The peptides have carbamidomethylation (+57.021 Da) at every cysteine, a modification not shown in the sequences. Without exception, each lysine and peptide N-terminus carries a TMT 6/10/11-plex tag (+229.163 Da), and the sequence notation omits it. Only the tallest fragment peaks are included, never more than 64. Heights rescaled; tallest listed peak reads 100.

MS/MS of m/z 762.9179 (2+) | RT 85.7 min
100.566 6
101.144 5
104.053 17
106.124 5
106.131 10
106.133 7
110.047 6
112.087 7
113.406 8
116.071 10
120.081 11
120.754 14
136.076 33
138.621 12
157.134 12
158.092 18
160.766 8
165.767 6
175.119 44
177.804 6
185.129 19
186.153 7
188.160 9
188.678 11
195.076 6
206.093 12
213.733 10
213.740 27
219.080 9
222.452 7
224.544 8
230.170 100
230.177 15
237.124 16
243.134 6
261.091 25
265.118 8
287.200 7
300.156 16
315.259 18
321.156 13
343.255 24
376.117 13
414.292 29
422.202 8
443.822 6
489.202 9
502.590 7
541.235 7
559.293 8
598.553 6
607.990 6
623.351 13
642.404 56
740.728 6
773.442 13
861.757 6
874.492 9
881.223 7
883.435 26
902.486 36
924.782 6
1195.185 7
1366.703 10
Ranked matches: {"LALDMEIATYR": "near certain"}
Modifications: only the fixed ones; Chemical formula: C65[13C]4H114N15[15N]O20S; Calculated mass: 1523.8221 Da; Intensity explained: 55%; Bonds covered: 6 of 10; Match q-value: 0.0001
Ion assignments:
M immonium	104.053
R-NH3 immonium	112.087
Y immonium	136.076
y1-NH3	158.092
y1	175.119
intact tag	230.170
ALD internal	300.156
a1	315.259
y2-NH3	321.156
b1	343.255
DME internal	376.117
b2	414.292
y3-NH3	422.202
LDME internal	489.202
y5	623.351
b4	642.404
b5	773.442
a6	874.492
y7	883.435
b6	902.486

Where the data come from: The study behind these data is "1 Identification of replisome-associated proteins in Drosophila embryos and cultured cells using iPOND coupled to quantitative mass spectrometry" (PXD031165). Biological source: Drosophila melanogaster. The sample: material: whole embryos; time: 3-5 h after egg laying (post-MZT); extract: iPOND streptavidin pull-down of EdU-labelled nascent chromatin; multiplexed conditions: EdU pulse and thymidine chase replicates. The protein sample was treated with trypsin for digestion. These are HCD spectra.